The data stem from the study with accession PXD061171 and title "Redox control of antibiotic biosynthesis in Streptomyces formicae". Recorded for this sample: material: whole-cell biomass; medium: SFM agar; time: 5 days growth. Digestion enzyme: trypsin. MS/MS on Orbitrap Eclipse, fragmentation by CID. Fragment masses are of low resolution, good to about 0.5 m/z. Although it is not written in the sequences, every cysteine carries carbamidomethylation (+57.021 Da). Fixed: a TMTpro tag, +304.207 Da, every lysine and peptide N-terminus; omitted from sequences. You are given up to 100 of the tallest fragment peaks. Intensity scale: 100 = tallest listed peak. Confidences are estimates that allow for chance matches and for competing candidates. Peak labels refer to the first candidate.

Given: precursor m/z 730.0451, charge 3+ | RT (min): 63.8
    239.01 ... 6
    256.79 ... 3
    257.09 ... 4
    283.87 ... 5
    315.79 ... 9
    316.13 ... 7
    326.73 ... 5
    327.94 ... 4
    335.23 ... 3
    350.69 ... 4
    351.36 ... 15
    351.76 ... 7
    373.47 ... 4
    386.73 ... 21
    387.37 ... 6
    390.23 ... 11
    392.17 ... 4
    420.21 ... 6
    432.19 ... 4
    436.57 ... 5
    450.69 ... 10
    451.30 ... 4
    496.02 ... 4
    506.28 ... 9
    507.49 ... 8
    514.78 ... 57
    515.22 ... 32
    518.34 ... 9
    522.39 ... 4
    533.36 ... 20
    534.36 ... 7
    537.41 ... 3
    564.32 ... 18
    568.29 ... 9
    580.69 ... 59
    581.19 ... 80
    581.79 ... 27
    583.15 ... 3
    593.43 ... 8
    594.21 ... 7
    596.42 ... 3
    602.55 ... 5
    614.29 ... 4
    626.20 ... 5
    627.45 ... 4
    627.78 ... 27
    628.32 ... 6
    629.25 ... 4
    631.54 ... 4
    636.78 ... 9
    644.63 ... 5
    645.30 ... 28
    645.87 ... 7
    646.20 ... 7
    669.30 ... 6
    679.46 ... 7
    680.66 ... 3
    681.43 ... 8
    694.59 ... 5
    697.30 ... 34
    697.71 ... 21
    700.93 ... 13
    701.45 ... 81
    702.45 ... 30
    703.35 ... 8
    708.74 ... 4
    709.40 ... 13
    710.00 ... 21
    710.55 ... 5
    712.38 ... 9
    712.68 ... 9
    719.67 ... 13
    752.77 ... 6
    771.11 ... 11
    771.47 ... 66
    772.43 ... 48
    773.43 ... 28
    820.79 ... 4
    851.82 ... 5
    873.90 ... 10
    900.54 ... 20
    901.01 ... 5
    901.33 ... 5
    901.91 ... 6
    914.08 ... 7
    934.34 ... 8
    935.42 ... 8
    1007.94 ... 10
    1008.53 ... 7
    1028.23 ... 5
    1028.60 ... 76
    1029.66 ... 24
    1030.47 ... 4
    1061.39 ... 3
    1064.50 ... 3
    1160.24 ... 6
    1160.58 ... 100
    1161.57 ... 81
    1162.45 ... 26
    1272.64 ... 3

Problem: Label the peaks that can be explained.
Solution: 771.47 y7, 1160.58 y10, 581.19 y10++, 645.30 y11++, 420.21 b1, 533.36 b2, 315.79 b3++, 701.45 b4, 351.36 b4++, 900.54 b6, 1028.60 b7, 514.78 b7++, 627.78 b9++, 1007.94 b16++, 771.11 y14-H2O++, 534.36 b2 isotope, 702.45 b4 isotope, 1029.66 b7 isotope, 1161.57 y10 isotope

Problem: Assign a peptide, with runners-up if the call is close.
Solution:
1. DLPAAQQPEYPDAEALR: very high, 99%